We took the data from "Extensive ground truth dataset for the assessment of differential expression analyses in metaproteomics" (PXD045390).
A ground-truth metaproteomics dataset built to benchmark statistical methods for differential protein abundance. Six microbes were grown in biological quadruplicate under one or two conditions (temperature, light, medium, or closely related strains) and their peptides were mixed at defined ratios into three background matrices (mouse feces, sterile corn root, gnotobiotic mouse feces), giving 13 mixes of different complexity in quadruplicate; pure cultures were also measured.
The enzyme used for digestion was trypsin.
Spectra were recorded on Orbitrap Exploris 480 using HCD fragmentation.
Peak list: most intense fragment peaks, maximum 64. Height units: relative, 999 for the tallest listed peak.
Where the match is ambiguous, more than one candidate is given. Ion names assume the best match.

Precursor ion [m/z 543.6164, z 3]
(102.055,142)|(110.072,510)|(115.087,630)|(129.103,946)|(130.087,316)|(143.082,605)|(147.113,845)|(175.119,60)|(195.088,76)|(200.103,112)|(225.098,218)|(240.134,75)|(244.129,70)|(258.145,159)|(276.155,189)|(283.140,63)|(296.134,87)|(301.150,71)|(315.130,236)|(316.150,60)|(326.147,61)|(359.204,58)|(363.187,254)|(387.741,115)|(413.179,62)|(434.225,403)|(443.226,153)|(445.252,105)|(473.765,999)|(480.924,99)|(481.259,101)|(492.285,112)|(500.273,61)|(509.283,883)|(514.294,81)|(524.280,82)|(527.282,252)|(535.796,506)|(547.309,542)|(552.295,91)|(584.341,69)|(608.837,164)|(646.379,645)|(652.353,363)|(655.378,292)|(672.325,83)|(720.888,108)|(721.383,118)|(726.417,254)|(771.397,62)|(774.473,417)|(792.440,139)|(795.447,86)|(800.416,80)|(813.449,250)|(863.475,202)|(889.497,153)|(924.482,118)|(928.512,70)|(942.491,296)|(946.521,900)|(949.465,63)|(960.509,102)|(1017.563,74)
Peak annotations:
| m/z | ion |
|---|---|
| 175.119 | y1 +R |
| 359.204 | y6²⁺ |
| 552.295 | y10²⁺ |
| 608.837 | y11²⁺ +L |
| 652.353 | y12²⁺ +S |
| 720.888 | y13²⁺ +H |
| 480.924 | y13³⁺ |
| 326.147 | b3 +STH |
| 413.179 | b4 +S |
| 102.055 | imm. E |
| 110.072 | imm. H |
| 481.259 | y13³⁺ isotope |
| 721.383 | y13²⁺ isotope |
Peptide call: STHSLIASDRVEGTR
Reliability: high, 90%
Runners-up: none in contention
Modified residues: none; Calculated monoisotopic mass: 1627.8278 Da; Error: -0.3 ppm; Matched intensity: 12%; Bonds covered: 6 of 14; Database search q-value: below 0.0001; Residues whose order the peaks leave open: S1-T2, I6-D9, R10-T14